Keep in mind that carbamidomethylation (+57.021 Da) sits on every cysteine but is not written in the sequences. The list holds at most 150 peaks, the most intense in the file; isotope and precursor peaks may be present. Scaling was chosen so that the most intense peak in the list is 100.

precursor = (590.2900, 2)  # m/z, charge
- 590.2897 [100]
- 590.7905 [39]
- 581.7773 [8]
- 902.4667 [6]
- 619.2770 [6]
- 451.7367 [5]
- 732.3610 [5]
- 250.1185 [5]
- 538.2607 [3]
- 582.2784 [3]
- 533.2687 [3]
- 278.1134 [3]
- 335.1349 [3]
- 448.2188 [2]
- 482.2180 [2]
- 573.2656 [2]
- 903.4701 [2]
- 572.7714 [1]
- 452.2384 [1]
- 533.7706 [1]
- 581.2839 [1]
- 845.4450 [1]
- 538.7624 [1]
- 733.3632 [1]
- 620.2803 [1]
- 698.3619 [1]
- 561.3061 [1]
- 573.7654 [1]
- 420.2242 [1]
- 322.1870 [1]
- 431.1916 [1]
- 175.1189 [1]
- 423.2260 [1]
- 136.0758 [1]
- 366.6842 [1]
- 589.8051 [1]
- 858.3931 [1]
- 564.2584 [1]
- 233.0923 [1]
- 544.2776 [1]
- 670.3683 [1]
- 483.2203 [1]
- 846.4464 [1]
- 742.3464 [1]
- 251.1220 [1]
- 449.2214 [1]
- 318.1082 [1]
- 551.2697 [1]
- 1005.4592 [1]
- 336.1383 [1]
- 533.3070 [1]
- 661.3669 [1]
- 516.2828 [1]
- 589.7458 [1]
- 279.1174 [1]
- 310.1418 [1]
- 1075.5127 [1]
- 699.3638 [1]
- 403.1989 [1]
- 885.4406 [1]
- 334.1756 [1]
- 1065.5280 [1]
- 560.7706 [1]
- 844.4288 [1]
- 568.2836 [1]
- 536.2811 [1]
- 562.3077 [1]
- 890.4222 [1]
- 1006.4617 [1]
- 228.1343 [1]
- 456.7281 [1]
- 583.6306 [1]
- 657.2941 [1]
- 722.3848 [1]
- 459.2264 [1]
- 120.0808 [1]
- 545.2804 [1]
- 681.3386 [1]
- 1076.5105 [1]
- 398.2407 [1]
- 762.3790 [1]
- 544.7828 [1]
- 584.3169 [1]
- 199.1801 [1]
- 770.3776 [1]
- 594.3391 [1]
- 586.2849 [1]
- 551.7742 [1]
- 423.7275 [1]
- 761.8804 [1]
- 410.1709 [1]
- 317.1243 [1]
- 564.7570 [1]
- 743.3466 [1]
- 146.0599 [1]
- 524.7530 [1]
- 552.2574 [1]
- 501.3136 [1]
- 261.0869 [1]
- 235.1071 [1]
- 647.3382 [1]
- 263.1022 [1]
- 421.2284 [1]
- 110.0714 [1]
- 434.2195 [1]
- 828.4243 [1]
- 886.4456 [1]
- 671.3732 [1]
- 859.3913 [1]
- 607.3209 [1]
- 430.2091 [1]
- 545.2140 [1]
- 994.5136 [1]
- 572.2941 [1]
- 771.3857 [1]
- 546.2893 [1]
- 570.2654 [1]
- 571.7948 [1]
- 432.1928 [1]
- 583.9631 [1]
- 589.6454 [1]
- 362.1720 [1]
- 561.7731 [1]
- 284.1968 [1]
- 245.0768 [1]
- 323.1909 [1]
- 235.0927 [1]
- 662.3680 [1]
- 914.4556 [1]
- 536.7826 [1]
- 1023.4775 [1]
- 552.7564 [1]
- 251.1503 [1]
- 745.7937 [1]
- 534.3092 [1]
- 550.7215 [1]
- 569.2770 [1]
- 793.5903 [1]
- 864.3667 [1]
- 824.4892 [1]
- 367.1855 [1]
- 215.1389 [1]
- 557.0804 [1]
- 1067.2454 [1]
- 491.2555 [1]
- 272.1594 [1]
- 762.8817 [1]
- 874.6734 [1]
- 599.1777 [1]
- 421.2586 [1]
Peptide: NYGLLHCFR - 0.99
Modifications: only the fixed ones
Elemental formula: C53H78N16O13S
Mass error: -0.0 ppm
Cleavages seen: 8 of 8
Neutral mass: 1178.565 Da
Order taken from the database: none
Assignments: 110.07 H immonium, 120.08 F immonium, 136.08 Y immonium, 175.12 y1, 250.12 a2, 251.12 a2 13C, 251.15 int(LH), 261.09 b2-NH3, 278.11 b2, 279.12 b2 13C, 284.20 int(GLL), 310.14 y4++, 317.12 b3-H2O, 318.11 b3-NH3, 322.19 y2, 323.19 y2 13C, 334.18 int(YGL), 335.13 b3, 336.14 b3 13C, 366.68 y5++, 367.19 y5++ 13C, 420.22 a4, 421.23 a4 13C, 421.26 int(GLLH), 423.23 y6++, 423.73 y6++ 13C, 430.21 b4-H2O, 431.19 b4-NH3, 432.19 b4-NH3 13C, 448.22 b4, 449.22 b4 13C, 451.74 y7++, 452.24 y7++ 13C, 482.22 y3, 483.22 y3 13C, 524.75 y8-NH3++, 533.27 y8++, 533.31 a5, 533.77 y8++ 13C, 534.31 a5 13C, 544.28 b5-NH3, 545.28 b5-NH3 13C, 561.31 b5, 562.31 b5 13C, 581.28 precursor-H2O++, 581.78 precursor-NH3++, 582.28 precursor-NH3++ 13C, 590.29 precursor++, 590.79 precursor++ 13C, 619.28 y4, 620.28 y4 13C, 670.37 a6, 671.37 a6 13C, 681.34 b6-NH3, 698.36 b6, 699.36 b6 13C, 732.36 y5, 733.36 y5 13C, 828.42 y6-NH3, 845.45 y6, 846.45 y6 13C, 858.39 b7, 859.39 b7 13C, 885.44 y7-NH3, 886.45 y7-NH3 13C, 902.47 y7, 903.47 y7 13C, 1005.46 b8, 1006.46 b8 13C, 1065.53 y8

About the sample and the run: Note that fragmentation was by HCD. Material: synthetic peptides.